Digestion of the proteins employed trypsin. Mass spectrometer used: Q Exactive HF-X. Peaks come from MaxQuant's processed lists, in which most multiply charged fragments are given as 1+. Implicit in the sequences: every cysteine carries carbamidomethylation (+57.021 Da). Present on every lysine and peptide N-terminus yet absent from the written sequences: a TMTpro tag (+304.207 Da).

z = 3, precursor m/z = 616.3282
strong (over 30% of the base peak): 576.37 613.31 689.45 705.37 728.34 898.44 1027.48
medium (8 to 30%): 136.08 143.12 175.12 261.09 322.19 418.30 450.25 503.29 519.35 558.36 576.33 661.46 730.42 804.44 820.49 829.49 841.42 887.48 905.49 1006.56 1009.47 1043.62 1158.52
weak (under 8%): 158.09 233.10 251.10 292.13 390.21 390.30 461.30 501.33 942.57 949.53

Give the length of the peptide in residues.
Peptide length = 13 residues.

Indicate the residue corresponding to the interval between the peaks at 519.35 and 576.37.
The residue mass of glycine (G) is 57.02, which matches the gap of 57.02.

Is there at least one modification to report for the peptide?
No.

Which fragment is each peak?
* 175.12 = y_1 +R
* 322.19 = y_2 +F
* 450.25 = y_3 +Q
* 613.31 = y_4 +Y
* 728.34 = y_5 +D
* 841.42 = y_6 +L
* 898.44 = y_7 +G
* 1027.48 = y_8 +E
* 1158.52 = y_9 +M
* 418.30 = b_1 +I
* 519.35 = b_2 +T
* 576.37 = b_3 +G
* 689.45 = b_4 +L
* 820.49 = b_5 +M
* 949.53 = b_6 +E
* 1006.56 = b_7 +G
* 158.09 = y_1-NH3
* 1009.47 = y_8-H2O
* 501.33 = b_2-H2O
* 558.36 = b_3-H2O
* 390.30 = a_1
* 661.46 = a_4
* 233.10 = internal-ME-CO
* 261.09 = internal-ME
* 292.13 = internal-YQ
* 136.08 = immonium Y

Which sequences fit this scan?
{"ITGLMEGLDYQFR": "firm, 99%"}

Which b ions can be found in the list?
b1, b2, b3, b4, b5, b6 and b7.